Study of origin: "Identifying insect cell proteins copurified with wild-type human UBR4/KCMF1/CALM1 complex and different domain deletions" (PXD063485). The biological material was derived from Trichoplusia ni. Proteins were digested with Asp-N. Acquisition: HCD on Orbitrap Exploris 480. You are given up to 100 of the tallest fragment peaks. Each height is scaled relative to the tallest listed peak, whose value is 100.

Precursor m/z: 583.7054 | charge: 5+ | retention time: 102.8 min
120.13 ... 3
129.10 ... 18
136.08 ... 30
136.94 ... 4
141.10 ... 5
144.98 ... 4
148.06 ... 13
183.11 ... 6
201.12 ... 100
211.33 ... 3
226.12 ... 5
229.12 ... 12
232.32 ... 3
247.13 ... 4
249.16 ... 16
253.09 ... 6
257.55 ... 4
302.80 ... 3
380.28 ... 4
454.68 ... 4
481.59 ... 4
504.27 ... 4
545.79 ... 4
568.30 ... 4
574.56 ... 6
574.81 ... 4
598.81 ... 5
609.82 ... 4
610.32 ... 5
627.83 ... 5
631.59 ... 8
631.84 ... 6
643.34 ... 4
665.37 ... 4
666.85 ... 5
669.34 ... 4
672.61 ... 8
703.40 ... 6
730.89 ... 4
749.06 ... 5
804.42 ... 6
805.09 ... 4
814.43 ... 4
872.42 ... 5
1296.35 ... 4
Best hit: DLYIDHLETLNKQLEGSLEKAKEVE
Conf.: strong
Alternative assignments: nothing close
Mods: none
Chemical formula: C128H208N32O45
Monoisotopic mass: 2913.4971 Da
Explained intensity: 53%
Cleavages seen: 6 of 24
Species: Trichoplusia ni
What each peak is: y1 (148.06), y2 (247.13), y4 (504.27), y6 (703.40), y11²⁺ (609.82), b2 (229.12), b21³⁺ (804.42), y7-H2O (814.43), a2 (201.12), int DH (253.09), immonium Y (136.08), y11²⁺ isotope (610.32)